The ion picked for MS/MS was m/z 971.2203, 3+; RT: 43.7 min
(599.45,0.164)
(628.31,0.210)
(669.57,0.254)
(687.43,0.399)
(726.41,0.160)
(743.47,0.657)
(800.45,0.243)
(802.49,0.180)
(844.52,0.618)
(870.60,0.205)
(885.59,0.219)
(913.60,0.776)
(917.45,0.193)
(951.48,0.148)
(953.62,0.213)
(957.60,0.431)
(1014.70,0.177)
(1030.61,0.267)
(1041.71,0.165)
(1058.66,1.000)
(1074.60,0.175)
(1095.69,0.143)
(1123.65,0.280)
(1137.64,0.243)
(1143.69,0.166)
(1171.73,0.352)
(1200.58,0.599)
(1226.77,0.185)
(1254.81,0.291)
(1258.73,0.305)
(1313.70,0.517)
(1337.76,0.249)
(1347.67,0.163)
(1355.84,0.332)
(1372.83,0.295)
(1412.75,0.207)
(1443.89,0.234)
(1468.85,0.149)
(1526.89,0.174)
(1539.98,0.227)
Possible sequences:
1. MRVIVGSGLPLMTLANSITLTPGTLTVR | 0.99
Modified residues: none
Formula: C128H227N35O37S2
Theoretical neutral mass: 2910.6399 Da
Precursor error: -0.3 ppm
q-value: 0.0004
Neutral mass: 2910.639 Da
Order not shown by the fragments: M1-V5, G6-G8, T21-R28
What each peak is:
599.45	b5
743.47	y7 or b7
800.45	b8
844.52	y8
885.59	a9
913.60	b9
951.48	y18++
957.60	y9
1041.71	y10-NH3
1058.66	y10
1095.69	a11
1123.65	b11
1171.73	y11
1226.77	a12
1254.81	b12
1258.73	y12
1337.76	b13-H2O
1355.84	b13
1372.83	y13
1443.89	y14
1468.85	b14
1539.98	b15

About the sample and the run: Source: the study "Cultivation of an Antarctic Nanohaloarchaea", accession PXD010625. The digest was prepared with trypsin. Data were collected on Orbitrap Fusion Lumos. Fragment tolerance: 0.5 m/z.